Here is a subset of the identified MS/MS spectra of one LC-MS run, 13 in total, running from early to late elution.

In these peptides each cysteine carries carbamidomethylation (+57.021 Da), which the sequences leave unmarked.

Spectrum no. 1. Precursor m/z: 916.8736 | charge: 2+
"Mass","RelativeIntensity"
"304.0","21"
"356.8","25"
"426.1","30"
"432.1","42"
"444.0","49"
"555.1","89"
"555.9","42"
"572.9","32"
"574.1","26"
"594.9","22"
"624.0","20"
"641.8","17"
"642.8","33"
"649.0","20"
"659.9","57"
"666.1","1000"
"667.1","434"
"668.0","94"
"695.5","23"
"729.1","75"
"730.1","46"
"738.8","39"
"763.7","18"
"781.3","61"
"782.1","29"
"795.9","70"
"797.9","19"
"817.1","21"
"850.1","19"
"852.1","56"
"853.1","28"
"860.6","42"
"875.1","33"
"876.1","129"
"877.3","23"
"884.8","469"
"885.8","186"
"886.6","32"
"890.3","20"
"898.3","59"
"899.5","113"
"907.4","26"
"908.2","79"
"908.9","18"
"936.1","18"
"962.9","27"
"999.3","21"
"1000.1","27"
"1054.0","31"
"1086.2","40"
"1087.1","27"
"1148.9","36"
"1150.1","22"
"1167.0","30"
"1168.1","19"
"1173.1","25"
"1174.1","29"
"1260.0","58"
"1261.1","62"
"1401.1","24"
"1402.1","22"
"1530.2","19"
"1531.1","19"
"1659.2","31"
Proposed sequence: (ac)-AENSESSSM(ox)ADPHQER
Certainty: 99%
Modifications: acetylation on the N-terminus and oxidation on M9; Formula: C70H109N23O33S; Observed mass: 1831.733 Da; Residues the ladder does not order: A1-E2, P12-H13, E15-R16
Matched peaks: 304.0 [y2+] | 356.8 [b3+] | 426.1 [b4-H2O+] | 432.1 [y3+] | 444.0 [b4+] | 555.1 [b5-H2O+] | 572.9 [b5+] | 649.0 [y5-NH3+] | 659.9 [b6+] | 666.1 [y5+] | 667.1 [y5+ isotope] | 729.1 [b7-H2O+] | 738.8 [y13++] | 781.3 [y6+] | 782.1 [y6+ isotope] | 795.9 [y14++] | 817.1 [b8-NH3+] | 852.1 [y7+] | 853.1 [y7+ isotope] | 999.3 [y8+] | 1086.2 [y9+] | 1087.1 [y9+ isotope]

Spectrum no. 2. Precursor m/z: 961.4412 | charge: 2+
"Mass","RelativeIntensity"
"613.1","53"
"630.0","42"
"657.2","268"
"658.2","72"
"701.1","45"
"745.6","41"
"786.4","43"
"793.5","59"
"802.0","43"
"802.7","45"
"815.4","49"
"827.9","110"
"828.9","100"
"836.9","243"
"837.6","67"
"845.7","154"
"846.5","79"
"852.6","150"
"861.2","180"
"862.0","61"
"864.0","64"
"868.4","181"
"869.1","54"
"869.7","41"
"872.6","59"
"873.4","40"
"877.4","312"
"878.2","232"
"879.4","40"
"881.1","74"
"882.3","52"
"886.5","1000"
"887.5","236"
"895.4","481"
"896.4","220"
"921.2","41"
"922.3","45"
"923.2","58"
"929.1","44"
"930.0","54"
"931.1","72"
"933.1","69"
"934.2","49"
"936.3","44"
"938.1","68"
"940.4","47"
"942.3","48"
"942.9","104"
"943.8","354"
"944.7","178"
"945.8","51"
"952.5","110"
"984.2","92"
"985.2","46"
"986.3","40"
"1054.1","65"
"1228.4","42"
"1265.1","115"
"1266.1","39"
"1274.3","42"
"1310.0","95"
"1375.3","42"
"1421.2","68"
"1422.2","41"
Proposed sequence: TVGTAARPTESSDTNDSVN
Certainty: 90%
Modifications: none; Formula: C75H124N24O35; Observed mass: 1920.868 Da; Residues the ladder does not order: T1-V2, G3-R7, P8-E10, S11-S17
Matched peaks: 657.2 [b7+] | 658.2 [b7+ isotope] | 845.7 [b17++] | 861.2 [y17++] | 895.4 [b18++] | 921.2 [y9-NH3+] | 938.1 [y9+] | 952.5 [precursor-H2O++] | 984.2 [b10+] | 985.2 [b10+ isotope] | 1265.1 [y12+] | 1266.1 [y12+ isotope]

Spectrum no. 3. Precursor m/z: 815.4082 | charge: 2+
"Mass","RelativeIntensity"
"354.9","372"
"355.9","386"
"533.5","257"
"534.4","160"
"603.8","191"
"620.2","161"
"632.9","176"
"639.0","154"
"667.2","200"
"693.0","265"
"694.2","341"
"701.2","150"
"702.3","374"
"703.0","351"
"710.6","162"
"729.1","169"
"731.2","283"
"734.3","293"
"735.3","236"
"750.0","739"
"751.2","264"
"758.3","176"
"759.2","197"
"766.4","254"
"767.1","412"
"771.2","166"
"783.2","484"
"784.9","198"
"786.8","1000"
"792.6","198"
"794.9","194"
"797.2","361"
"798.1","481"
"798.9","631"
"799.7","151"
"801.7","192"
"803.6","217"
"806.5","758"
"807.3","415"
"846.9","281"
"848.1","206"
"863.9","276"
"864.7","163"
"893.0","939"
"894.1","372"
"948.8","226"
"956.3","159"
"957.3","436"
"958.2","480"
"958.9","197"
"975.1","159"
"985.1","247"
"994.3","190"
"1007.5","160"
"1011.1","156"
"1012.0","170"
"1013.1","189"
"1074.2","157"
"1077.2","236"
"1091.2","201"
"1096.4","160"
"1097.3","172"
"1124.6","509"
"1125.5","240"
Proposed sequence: LLANENQLNNETEK
Certainty: 99%
Modifications: none; Formula: C67H112N20O27; Observed mass: 1628.802 Da; Residues the ladder does not order: A3-Q7, E11-K14
Matched peaks: 620.2 [y5+] | 702.3 [y12++] | 734.3 [y6+] | 766.4 [b7-NH3+] | 783.2 [b7+] | 806.5 [precursor-H2O++] | 1124.6 [b10+] | 1125.5 [b10+ isotope]

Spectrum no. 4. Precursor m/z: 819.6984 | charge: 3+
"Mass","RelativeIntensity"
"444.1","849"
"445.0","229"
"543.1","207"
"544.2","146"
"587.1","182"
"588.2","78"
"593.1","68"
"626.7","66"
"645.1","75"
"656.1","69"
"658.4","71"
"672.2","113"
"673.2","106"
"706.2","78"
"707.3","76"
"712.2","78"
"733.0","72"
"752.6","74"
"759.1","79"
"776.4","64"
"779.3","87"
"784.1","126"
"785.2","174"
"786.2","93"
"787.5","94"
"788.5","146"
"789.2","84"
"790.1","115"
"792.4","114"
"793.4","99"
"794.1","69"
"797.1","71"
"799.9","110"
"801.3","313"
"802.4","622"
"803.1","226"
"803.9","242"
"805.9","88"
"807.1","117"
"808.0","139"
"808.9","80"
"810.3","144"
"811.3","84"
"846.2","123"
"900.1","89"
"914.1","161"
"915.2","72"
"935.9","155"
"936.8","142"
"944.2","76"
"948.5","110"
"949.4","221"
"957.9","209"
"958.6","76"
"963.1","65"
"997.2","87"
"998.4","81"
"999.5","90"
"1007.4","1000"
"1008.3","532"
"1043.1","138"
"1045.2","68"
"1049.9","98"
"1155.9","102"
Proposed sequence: EEAEQPTEEPAAEEASSEVPAEK
Certainty: 99%
Modifications: none; Formula: C101H157N25O46; Observed mass: 2456.073 Da; Residues the ladder does not order: E1-Q5, P6-T7, E9-E13, E14-A15, P20-K23
Matched peaks: 444.1 [y4+] | 445.0 [y4+ isotope] | 543.1 [y5+] | 587.1 [b5+] | 656.1 [a6+] | 672.2 [y6+] | 706.2 [b13++] | 759.1 [y7+] | 785.2 [b7+] | 786.2 [b7+ isotope] | 846.2 [y8+] | 914.1 [b8+] | 915.2 [b8+ isotope] | 935.9 [y18++] | 957.9 [b18++] | 1007.4 [b19++]

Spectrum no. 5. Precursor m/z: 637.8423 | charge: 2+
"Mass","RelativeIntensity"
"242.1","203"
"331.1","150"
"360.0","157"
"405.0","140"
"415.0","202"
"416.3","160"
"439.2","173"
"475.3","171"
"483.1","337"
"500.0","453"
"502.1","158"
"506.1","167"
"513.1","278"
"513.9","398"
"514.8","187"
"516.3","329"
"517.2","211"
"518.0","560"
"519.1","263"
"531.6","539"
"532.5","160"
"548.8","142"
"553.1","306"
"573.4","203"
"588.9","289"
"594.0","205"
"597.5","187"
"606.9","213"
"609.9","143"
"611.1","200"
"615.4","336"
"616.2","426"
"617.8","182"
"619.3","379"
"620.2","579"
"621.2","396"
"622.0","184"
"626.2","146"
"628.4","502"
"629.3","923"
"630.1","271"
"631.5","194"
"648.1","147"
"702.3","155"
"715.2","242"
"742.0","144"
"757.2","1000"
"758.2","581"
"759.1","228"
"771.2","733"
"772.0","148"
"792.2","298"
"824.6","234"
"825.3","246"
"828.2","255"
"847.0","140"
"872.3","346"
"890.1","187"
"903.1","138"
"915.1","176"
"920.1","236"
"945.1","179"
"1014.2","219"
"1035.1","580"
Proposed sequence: VIM(ox)SAPLSGDLR
Certainty: 90%
Modifications: oxidation on M3; Formula: C54H95N15O18S; Observed mass: 1273.670 Da; Residues the ladder does not order: V1-I2, P6-G9, D10-R12
Matched peaks: 360.0 [b3+] | 500.0 [b5-H2O+] | 518.0 [b5+] | 519.1 [b5+ isotope] | 531.6 [y10++] | 628.4 [precursor-H2O++] | 757.2 [y7+] | 758.2 [y7+ isotope] | 828.2 [y8+] | 872.3 [b9+]

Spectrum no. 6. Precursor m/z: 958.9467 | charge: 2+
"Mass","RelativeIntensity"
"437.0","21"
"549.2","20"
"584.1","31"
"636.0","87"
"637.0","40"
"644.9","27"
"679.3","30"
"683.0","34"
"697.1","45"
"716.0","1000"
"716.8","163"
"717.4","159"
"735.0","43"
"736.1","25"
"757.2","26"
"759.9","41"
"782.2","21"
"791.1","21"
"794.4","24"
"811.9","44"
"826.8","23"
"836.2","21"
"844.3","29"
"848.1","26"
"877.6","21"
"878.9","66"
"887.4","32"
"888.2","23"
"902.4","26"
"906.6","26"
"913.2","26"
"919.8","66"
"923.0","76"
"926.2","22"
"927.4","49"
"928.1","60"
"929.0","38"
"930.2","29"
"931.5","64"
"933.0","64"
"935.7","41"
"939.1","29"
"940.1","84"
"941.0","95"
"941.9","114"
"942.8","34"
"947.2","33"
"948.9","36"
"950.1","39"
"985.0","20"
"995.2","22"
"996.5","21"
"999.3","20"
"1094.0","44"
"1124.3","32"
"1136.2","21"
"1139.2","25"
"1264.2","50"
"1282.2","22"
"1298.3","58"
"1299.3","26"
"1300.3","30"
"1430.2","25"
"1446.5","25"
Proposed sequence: AATNNFSSEFIVSESGEK
Certainty: 90%
Modifications: none; Formula: C82H125N21O32; Observed mass: 1915.879 Da; Residues the ladder does not order: A1-F6, E14-K18
Matched peaks: 549.2 [y5+] | 636.0 [y6+] | 637.0 [y6+ isotope] | 735.0 [y7+] | 736.1 [y7+ isotope] | 848.1 [y8+] | 995.2 [y9+] | 1124.3 [y10+] | 1298.3 [y12+] | 1299.3 [y12+ isotope]

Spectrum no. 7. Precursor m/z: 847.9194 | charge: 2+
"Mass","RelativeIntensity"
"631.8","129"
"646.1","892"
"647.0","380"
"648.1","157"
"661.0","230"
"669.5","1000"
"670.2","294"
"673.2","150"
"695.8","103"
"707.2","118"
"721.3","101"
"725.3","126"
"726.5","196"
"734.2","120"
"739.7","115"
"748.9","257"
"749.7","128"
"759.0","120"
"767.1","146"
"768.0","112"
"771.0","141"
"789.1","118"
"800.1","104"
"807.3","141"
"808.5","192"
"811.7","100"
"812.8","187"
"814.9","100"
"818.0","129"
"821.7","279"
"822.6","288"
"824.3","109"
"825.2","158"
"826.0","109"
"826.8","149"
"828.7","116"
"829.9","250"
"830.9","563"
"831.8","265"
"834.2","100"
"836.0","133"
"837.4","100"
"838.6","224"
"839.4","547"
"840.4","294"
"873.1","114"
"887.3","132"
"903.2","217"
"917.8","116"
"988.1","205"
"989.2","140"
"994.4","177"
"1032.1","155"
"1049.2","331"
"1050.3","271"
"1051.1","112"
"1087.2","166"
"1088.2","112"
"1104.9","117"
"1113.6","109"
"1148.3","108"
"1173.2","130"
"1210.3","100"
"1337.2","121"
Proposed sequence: MIISYVDNLPTGDEK
Certainty: 90%
Modifications: none; Formula: C74H119N17O26S; Observed mass: 1693.824 Da; Residues the ladder does not order: M1-I3, S4-Y5, P10-K15
Matched peaks: 646.1 [y6+] | 647.0 [y6+ isotope] | 669.5 [y12++] | 707.2 [b6+] | 759.0 [y7+] | 838.6 [precursor-H2O++] | 873.1 [y8+] | 988.1 [y9+] | 989.2 [y9+ isotope] | 1049.2 [b9+] | 1050.3 [b9+ isotope] | 1087.2 [y10+] | 1088.2 [y10+ isotope]

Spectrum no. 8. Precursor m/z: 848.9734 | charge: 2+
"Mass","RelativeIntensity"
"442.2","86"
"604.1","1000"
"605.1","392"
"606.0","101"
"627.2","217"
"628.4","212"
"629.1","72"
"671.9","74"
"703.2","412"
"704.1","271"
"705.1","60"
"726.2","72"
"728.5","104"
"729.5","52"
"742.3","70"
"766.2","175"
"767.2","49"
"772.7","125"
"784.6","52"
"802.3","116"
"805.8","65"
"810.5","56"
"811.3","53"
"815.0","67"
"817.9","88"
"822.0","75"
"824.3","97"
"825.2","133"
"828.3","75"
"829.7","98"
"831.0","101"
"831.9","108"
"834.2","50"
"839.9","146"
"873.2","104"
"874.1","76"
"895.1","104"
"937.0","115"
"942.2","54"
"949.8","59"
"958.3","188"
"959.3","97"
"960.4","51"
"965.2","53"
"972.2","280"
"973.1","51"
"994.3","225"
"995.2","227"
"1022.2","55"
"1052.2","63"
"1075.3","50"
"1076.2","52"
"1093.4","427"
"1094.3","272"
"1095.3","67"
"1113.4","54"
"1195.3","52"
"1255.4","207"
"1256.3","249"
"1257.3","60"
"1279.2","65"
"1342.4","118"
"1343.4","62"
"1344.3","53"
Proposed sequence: LQISPGEVAVVPQGFR
Certainty: 99%
Modifications: none; Formula: C77H125N21O22; Observed mass: 1695.932 Da; Residues the ladder does not order: L1-Q2, P5-E7, P12-R16
Matched peaks: 442.2 [b4+] | 604.1 [y5+] | 605.1 [y5+ isotope] | 703.2 [y6+] | 728.5 [y14++] | 802.3 [y7+] | 824.3 [b8+] | 839.9 [precursor-H2O++] | 873.2 [y8+] | 895.1 [b9+] | 972.2 [y9+] | 973.1 [y9+ isotope] | 994.3 [b10+] | 1075.3 [b11-H2O+] | 1076.2 [b11-NH3+] | 1093.4 [b11+] | 1094.3 [b11+ isotope] | 1255.4 [y12+] | 1342.4 [y13+] | 1343.4 [y13+ isotope]

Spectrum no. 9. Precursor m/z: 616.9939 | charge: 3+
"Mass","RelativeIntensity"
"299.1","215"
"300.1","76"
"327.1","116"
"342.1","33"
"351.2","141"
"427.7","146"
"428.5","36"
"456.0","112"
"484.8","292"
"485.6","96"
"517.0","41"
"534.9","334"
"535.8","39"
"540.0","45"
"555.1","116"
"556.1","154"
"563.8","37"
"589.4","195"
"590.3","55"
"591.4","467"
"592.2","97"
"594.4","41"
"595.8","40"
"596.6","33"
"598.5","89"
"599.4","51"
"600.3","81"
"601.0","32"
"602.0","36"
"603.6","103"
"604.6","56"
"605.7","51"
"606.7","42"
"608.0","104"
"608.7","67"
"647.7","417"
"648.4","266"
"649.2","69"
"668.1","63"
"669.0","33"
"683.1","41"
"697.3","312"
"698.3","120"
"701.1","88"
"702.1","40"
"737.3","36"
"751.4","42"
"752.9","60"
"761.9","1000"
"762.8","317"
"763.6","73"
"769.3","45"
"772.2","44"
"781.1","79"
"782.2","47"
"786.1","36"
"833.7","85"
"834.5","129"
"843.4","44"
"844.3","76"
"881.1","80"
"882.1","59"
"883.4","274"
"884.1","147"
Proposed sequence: YYEVILVDPFHNAIR
Certainty: 99%
Modifications: none; Formula: C88H129N21O23; Observed mass: 1847.960 Da; Residues the ladder does not order: V7-D8, P9-R15
Matched peaks: 299.1 [a2+] | 327.1 [b2+] | 427.7 [y7++] | 456.0 [b3+] | 534.9 [y9++] | 555.1 [b4+] | 591.4 [y10++] | 647.7 [y11++] | 668.1 [b5+] | 669.0 [b5+ isotope] | 697.3 [y12++] | 761.9 [y13++] | 834.5 [y14-H2O++] | 843.4 [y14++]

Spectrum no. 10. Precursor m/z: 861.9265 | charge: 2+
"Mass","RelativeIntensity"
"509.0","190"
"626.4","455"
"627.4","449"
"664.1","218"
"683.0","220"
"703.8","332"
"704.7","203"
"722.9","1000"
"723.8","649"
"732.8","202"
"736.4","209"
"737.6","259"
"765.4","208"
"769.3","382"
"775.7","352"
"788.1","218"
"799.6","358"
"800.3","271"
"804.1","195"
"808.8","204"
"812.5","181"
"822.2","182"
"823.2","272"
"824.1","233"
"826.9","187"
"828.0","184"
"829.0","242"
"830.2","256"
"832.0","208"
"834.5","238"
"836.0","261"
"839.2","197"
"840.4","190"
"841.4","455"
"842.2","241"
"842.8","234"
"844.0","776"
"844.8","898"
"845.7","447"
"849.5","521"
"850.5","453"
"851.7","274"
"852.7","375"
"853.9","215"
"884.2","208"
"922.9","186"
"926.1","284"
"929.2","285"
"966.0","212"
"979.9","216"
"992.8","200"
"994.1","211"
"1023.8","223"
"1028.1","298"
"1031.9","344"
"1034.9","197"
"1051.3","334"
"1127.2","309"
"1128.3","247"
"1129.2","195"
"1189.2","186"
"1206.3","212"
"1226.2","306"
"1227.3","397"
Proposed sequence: WPNVVVQFEDFQSK
Certainty: 90%
Modifications: none; Formula: C81H115N19O23; Observed mass: 1721.838 Da; Residues the ladder does not order: W1-V4, F8-D10, F11-K14
Matched peaks: 509.0 [y4+] | 823.2 [b7+] | 852.7 [precursor-H2O++] | 1028.1 [y8+] | 1127.2 [y9+] | 1128.3 [y9+ isotope] | 1226.2 [y10+]

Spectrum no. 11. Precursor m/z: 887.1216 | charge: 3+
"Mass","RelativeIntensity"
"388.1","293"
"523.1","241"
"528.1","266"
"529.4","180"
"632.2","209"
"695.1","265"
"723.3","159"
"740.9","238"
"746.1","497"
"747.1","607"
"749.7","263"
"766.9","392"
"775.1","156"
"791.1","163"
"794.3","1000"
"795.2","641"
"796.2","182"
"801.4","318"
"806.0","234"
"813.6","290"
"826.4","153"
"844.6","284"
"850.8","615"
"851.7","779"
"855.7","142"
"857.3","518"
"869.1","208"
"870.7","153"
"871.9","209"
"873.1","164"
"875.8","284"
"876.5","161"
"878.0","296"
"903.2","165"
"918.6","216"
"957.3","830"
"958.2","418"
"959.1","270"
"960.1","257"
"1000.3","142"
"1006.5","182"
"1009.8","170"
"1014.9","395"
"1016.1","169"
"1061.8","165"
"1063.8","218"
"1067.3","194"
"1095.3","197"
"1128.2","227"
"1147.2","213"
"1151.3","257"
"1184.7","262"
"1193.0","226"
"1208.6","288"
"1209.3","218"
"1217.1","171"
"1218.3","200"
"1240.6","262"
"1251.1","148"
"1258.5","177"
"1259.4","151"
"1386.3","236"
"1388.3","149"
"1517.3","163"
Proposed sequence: IIETAGDNEALLFEALNVNDEIQK
Certainty: 90%
Modifications: none; Formula: C116H187N29O42; Observed mass: 2658.343 Da; Residues the ladder does not order: E3-A5, G6-L11, F13-A15, N17-V18, D20-E21, Q23-K24
Matched peaks: 388.1 [y3+] | 528.1 [b5+] | 632.2 [y5+] | 746.1 [y6+] | 749.7 [b14-H2O++] | 766.9 [y13++] | 794.3 [b15++] | 850.8 [b16++] | 957.3 [b18++] | 1014.9 [b19++] | 1193.0 [b22++] | 1217.1 [y22++] | 1240.6 [b12+]

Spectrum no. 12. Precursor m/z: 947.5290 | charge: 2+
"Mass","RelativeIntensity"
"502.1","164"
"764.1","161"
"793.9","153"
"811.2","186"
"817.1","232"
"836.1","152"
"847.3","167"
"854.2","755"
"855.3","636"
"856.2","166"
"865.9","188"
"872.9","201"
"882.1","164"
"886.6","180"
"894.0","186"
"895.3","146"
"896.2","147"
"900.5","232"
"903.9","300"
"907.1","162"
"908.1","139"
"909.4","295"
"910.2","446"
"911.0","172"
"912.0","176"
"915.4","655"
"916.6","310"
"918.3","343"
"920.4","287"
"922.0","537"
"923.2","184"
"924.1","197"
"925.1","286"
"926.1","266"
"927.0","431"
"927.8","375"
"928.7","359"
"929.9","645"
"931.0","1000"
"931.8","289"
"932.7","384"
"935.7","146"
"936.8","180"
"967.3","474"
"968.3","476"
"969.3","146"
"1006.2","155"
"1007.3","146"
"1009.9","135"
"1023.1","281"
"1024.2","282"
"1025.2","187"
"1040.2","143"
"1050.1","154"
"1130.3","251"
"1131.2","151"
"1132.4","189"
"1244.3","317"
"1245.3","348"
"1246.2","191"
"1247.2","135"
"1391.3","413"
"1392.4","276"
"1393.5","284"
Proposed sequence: FNQLFNYLPLAALIEK
Certainty: 90%
Modifications: none; Formula: C92H140N20O23; Observed mass: 1893.043 Da; Residues the ladder does not order: F1-L4, P9-A12, L13-K16
Matched peaks: 502.1 [y4+] | 764.1 [b6+] | 854.2 [y8+] | 927.0 [b7+] | 967.3 [y9+] | 1023.1 [b8-NH3+] | 1040.2 [b8+] | 1130.3 [y10+] | 1131.2 [y10+ isotope] | 1244.3 [y11+] | 1391.3 [y12+]

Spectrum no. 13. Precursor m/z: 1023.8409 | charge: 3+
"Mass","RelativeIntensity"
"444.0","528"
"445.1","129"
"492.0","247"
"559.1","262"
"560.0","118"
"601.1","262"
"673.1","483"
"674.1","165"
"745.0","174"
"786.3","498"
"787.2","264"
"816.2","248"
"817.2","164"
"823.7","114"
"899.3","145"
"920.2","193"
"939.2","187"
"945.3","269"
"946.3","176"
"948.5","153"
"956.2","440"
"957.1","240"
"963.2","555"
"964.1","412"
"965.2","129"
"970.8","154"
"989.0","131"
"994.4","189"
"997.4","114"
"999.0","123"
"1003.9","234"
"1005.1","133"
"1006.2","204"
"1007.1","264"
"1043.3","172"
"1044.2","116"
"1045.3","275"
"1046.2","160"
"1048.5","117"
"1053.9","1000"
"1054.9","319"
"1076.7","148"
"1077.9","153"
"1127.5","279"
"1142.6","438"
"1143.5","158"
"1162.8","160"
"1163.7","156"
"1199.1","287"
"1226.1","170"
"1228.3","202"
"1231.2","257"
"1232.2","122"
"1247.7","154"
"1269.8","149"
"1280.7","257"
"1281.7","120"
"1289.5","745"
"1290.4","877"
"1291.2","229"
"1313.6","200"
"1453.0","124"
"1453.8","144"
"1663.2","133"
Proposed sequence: TAFTAPGVAFPGNPFDFSAMSGLLNDPSIK
Certainty: 90%
Modifications: none; Formula: C141H209N33O42S; Observed mass: 3068.501 Da; Residues the ladder does not order: T1-A5, P6-V8, P11-N13, P14-A19, P27-K30
Matched peaks: 444.0 [y4+] | 445.1 [y4+ isotope] | 492.0 [b5+] | 559.1 [y5+] | 560.0 [y5+ isotope] | 673.1 [y6+] | 674.1 [y6+ isotope] | 745.0 [b8+] | 786.3 [y7+] | 787.2 [y7+ isotope] | 816.2 [b9+] | 817.2 [b9+ isotope] | 899.3 [y8+] | 920.2 [y17++] | 939.2 [b19-H2O++ or y9-NH3+] | 945.3 [b10-H2O+] | 946.3 [b10-H2O+ isotope] | 948.5 [b19++] | 956.2 [y9+] | 957.1 [y9+ isotope] | 963.2 [b10+] | 964.1 [b10+ isotope] | 1043.3 [y10+] | 1044.2 [y10+ isotope] | 1053.9 [y20++] | 1076.7 [b22-H2O++] | 1127.5 [y21++] | 1142.6 [b23++] | 1162.8 [y22++] | 1199.1 [b24++] | 1231.2 [b13+] | 1232.2 [b13+ isotope] | 1289.5 [y25++] | 1313.6 [b26++] | 1453.0 [b29-H2O++]

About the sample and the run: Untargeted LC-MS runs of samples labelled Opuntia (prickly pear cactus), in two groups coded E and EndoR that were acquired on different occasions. Protease used: trypsin. Method used for fragmentation: CID. Expect fragment mass errors of up to 0.5 m/z.